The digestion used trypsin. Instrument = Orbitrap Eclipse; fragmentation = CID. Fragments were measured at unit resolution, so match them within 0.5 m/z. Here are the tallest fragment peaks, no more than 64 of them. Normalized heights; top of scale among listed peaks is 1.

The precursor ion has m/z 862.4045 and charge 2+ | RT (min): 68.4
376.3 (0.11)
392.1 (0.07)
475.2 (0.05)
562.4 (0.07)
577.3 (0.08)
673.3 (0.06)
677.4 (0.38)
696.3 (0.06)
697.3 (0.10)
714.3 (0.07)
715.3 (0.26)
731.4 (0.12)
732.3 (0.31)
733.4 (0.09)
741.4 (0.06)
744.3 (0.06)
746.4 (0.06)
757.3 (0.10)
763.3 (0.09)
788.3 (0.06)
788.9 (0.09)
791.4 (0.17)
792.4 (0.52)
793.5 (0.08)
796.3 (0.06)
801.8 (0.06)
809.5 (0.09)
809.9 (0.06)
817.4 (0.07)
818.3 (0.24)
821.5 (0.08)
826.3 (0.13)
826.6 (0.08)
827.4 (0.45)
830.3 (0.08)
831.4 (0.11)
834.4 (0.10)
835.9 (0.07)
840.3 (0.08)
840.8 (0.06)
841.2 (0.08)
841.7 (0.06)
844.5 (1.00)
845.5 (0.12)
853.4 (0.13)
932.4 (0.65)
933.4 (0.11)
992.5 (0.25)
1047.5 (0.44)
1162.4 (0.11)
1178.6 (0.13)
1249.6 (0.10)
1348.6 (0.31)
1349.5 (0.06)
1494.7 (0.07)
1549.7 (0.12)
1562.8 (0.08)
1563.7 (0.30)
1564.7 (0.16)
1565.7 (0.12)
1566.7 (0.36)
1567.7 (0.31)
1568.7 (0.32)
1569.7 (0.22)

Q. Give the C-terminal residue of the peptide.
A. Arginine, written R.

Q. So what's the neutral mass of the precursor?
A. With 1.00728 as the proton mass, (m/z − 1.00728) × 2 = 1722.794 Da.

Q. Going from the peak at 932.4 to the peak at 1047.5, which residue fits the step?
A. The peaks are 115.1 apart, matching aspartate (D) with residue mass 115.0.

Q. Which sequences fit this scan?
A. {"(tmtpro)-AWDDAEWAGGGER": 0.99}

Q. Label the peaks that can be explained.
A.
  475.2 y5+
  732.3 y7+
  932.4 y9+
  1047.5 y10+
  1162.4 y11+
  1348.6 y12+
  376.3 b1+
  562.4 b2+
  677.4 b3+
  792.4 b4+
  992.5 b6+
  1178.6 b7+
  1249.6 b8+
  1549.7 b12+
  714.3 y7-H2O+
  715.3 y7-NH3+
  853.4 precursor-H2O++
  733.4 y7+ isotope
  793.5 b4+ isotope
  933.4 y9+ isotope
  1349.5 y12+ isotope

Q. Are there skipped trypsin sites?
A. Zero.

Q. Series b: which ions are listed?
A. b1, b2, b3, b4, b6, b7, b8 and b12.

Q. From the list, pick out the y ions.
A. y5, y7, y9, y10, y11 and y12.

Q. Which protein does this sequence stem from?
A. Adenosylcobinamide kinase (KY5_2157, A0A291Q6Q4), residues 320 to 332.